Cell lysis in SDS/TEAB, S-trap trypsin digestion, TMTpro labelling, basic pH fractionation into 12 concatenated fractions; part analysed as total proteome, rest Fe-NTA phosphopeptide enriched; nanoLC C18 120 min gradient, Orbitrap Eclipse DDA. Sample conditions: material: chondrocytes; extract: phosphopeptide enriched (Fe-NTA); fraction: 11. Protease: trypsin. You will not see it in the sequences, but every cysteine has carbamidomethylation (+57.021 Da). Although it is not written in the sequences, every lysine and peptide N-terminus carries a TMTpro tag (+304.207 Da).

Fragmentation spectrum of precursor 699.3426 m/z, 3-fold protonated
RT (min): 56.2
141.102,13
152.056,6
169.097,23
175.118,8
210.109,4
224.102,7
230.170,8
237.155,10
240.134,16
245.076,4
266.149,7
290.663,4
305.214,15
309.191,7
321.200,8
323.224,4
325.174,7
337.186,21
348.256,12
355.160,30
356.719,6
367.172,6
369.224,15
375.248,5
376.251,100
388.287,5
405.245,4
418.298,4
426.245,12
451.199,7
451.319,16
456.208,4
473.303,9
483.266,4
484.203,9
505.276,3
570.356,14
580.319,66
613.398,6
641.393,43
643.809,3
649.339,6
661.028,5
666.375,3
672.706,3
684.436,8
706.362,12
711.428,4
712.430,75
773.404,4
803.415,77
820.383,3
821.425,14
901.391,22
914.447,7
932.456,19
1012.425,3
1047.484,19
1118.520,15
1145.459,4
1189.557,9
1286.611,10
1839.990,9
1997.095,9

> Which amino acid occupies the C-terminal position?
R, arginine.

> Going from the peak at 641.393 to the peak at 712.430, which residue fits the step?
A gap of 71.037 fits alanine (A), residue mass 71.037.

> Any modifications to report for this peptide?
Affirmative: phosphorylation on S13.

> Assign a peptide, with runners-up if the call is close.
#1 APPAAPAADEPGS(+79.97)PGGPPR (prob. 99%)

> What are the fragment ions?
ion	m/z
internal PA-28	141.102
internal PA	169.097
y1	175.118
internal PAA	240.134
internal DE	245.076
internal PPA	266.149
y6(2+)	290.663
tag ion	305.214
y7-98(2+)	325.174
internal PPAA	337.186
a1	348.256
internal PAAD	355.160
y3	369.224
b1	376.251
y4	426.245
y9(2+)	451.199
b2	473.303
y5	483.266
internal PAADE	484.203
internal PPAAPA	505.276
b3	570.356
y6	580.319
a4	613.398
b4	641.393
y14-98(2+)	643.809
y7-98	649.339
a5	684.436
y8-98	706.362
b5	712.430
y9-98	803.415
y9	901.391
y10-98	932.456
y10-18	1012.425
y11-98	1047.484
y12-98	1118.520
y11	1145.459
y13-98	1189.557
y14-98	1286.611

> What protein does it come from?
Isoform 2 of NHS-like protein 3 (Nhsl3, A2A7S8-2), residues 5 to 23.